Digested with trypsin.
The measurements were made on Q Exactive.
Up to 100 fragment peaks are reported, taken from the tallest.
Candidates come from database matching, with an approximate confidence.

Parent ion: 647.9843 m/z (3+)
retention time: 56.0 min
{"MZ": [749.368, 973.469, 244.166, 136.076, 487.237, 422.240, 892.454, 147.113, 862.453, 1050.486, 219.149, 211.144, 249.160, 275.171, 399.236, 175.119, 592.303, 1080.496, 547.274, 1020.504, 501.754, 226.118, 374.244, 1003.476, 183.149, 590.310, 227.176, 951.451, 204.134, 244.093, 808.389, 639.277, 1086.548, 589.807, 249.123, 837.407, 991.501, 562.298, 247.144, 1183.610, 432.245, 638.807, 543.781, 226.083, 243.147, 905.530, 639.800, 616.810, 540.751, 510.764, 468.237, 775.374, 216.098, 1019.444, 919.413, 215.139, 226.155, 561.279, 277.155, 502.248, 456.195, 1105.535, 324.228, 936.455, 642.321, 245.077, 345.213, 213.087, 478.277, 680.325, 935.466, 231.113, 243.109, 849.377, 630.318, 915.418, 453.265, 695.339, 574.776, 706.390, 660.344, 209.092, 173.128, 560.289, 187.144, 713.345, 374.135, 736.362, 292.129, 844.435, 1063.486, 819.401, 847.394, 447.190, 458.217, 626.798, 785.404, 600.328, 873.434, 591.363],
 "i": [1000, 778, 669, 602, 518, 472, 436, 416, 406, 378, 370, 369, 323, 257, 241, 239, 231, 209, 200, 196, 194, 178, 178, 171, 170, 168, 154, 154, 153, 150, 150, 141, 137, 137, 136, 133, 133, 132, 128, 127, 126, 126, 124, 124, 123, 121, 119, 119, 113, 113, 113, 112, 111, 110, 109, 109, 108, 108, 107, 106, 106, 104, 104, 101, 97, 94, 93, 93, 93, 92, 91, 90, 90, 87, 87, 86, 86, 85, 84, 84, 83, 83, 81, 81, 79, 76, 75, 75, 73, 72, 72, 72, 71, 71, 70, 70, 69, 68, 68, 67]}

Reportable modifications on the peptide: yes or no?
No modification to report.

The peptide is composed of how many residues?
It has 18 residues.

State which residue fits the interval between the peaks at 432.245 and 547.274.
A gap of 115.029 fits aspartate (D), residue mass 115.027.

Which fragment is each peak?
147.11 y1 | 244.17 y2 | 345.21 y3 | 432.25 y4 | 547.27 y5 | 749.37 y7 | 862.45 y8 | 991.50 y9 | 1105.54 y10 | 243.15 b2 | 399.24 b4 | 562.30 b5 | 736.36 b7 | 837.41 b8 | 951.45 b9 | 1080.50 b10 | 540.75 b10²⁺ | 226.16 y2-H2O | 844.44 y8-H2O | 226.12 b2-NH3 | 819.40 b8-H2O | 638.81 b12-H2O²⁺ | 187.14 int(LT-CO) | 215.14 int(LT) | 216.10 int(TN) | 226.08 int(NE-H2O) | 244.09 int(NE) | 136.08 imm. Y

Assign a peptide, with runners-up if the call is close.
NKGVYSSTNELTTDSTPK
Match probability: 99%

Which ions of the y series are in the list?
y1, y2, y3, y4, y5, y7, y8, y9 and y10.

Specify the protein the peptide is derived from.
NEDD4-binding protein 1 (N4BP1, O75113, Homo sapiens), residues 411 to 428.